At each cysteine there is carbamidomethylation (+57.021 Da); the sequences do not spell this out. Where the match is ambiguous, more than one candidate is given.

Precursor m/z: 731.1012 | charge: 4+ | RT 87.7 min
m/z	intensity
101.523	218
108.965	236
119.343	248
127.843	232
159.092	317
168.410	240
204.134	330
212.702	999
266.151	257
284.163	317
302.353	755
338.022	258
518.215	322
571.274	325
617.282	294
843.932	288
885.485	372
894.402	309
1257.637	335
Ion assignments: 204.13 (y2), 885.49 (y8), 843.93 (y15++), 518.22 (b5), 617.28 (b6), 894.40 (b8), 266.15 (int. PSV-H2O), 284.16 (int. PSV), 159.09 (Imm-W)
First choice: (+27.99)-TGHGHVNYNNIPSVMYSHPEVAWVGK
Posterior probability: 35%
Close rivals: none of these - 65%

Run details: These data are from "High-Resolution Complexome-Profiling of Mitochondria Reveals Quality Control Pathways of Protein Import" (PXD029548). The sample comes from Saccharomyces cerevisiae. Sample details: material: isolated mitochondria; extract: digitonin-solubilised protein complexes, blue native gel slice; fraction: gel slice 113. enzyme=trypsin. Measurements were performed with Orbitrap Exploris 480 as the instrument.